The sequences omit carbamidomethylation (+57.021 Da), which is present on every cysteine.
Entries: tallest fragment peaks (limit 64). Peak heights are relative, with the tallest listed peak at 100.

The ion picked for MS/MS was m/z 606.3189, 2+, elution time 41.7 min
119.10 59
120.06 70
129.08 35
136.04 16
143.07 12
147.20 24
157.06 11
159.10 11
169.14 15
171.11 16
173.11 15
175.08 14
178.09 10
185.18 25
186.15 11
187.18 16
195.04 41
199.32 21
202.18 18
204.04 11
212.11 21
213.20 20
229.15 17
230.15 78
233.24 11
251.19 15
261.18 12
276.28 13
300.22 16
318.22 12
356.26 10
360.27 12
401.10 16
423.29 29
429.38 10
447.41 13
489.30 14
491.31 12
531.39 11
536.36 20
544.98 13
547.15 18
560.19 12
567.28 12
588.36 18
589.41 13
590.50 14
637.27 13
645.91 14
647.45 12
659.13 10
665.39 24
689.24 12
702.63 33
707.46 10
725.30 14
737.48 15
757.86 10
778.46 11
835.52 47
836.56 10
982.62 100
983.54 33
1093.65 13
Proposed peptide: TQFGIELFEK [secure, 99%]
Formula: C57H86N12O17; Calculated mass: 1210.6234 Da; Explained intensity: 43%; Cleavages seen: 8 of 9; Neutral mass: 1210.623 Da
Fragment assignments:
120.06 imm F
129.08 y1-H2O
147.20 y1
202.18 a2
212.11 b2-H2O
230.15 b2
276.28 y2
360.27 b3-NH3
423.29 y3
536.36 y4
665.39 y5
778.46 y6
835.52 y7
836.56 y7 iso1
982.62 y8
983.54 y8 iso1
1093.65 y9-NH3

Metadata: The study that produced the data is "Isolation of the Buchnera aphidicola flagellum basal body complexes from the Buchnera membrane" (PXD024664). The sample material stems from Buchnera aphidicola str. APS (Acyrthosiphon pisum). Proteins were subjected to digestion with trypsin. MS instrument: Orbitrap Fusion. Fragments were measured at unit resolution, so match them within 0.5 m/z.